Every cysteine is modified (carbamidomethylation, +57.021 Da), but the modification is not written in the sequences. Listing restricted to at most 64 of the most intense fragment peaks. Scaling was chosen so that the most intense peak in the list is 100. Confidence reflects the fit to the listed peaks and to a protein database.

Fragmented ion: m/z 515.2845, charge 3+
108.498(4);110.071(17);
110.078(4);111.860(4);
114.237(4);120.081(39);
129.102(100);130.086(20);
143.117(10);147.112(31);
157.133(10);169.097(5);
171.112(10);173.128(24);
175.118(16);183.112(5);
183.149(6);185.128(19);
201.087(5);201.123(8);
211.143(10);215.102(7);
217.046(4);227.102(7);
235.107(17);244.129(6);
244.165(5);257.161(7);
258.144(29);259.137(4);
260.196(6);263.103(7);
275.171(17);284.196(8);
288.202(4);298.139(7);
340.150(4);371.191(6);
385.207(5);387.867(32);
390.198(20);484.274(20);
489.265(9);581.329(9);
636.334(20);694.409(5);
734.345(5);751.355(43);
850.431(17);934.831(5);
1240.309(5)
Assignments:
- immonium F, 120.081
- y1-H2O, 129.102
- y1-NH3, 130.086
- a2, 143.117
- y1, 147.112
- int(AL-CO), 157.133
- b2, 171.112
- int(PL-CO), 183.149
- int(AL), 185.128
- int(AE), 201.087
- int(PL), 211.143
- int(VD), 215.102
- int(EP), 227.102
- int(DF-CO), 235.107
- y2-H2O, 257.161
- y2-NH3, 258.144
- int(DF), 263.103
- y2, 275.171
- b3, 284.196
- int(AEP), 298.139
- int(ALAE), 385.207
- y3, 390.198
- b5, 484.274
- y4, 489.265
- b6, 581.329
- y5, 636.334
- b7, 694.409
- y6, 751.355
- y7, 850.431
Potential peptides:
1. VALAEPLVDFVDQK, very strong
Elemental formula: C71H114N16O22
Calculated monoisotopic mass: 1542.8294 Da
Error: +1.5 ppm
Share of listed intensity explained: 75%
Bond coverage: 11 of 13
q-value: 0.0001
Protein match: type I protein arginine methyltransferase (TRIADDRAFT_49708, B3RLW0)
Precursor neutral mass: 1542.832 Da
Order not shown by the fragments: V1-A2, A4-E5

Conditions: The sample was obtained from Trichoplax sp. H2. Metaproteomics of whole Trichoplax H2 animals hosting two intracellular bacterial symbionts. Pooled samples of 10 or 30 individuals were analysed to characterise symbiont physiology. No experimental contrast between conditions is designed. Experimental condition: material: whole animals. The sample was digested using trypsin. These are HCD spectra acquired on Q Exactive.